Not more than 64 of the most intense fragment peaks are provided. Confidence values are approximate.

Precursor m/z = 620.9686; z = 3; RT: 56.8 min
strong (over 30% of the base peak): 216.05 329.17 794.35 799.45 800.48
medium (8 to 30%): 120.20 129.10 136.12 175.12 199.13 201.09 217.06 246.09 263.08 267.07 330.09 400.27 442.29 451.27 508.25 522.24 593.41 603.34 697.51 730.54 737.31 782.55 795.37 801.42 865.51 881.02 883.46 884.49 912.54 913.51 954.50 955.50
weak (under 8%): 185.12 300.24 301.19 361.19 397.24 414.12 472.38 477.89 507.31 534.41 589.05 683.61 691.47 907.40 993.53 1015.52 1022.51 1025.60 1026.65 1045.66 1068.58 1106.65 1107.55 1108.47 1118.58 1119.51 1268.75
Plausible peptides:
- HQLEIFDALGSQACSNK (0.99)
Modifications: none | Precursor error: +0.2 ppm | Explained intensity: 31% | Cleavages seen: 7 of 16 | Protein: Microtubule-actin cross-linking factor 1, isoforms 1/2/3/4 (Macf1, Q9QXZ0) | Organism: Mus musculus | Measured neutral mass: 1859.884 Da | Residues whose order the peaks leave open: H1-E4, I5-D7, S11-Q12, C14-K17
Fragment assignments:
  120.20 Imm-F
  129.10 y1-H2O
  361.19 b3-H2O
  442.29 b7(2+)
  451.27 y4
  477.89 b8(2+)
  508.25 b4
  522.24 y5
  534.41 b9(2+)
  593.41 a5
  603.34 b5-H2O
  737.31 y7
  794.35 y8
  795.37 y8+i
  865.51 b7-H2O
  883.46 b7
  884.49 b7+i
  907.40 y9
  954.50 b8
  955.50 b8+i
  1107.55 b10-NH3
  1108.47 b10-NH3+i

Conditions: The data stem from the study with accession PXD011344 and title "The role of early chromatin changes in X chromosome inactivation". Sample: Mus musculus. Conditions of this sample: strain: TX1072 female embryonic stem cell line or derived clone; material: embryonic stem cell nuclear extract; extract: anti-FLAG immunoprecipitation, on-bead digest. The protease used was trypsin. The fragmentation method was HCD, and the measurements were made on Orbitrap Fusion. MS2 resolution: low (0.5 m/z tolerance).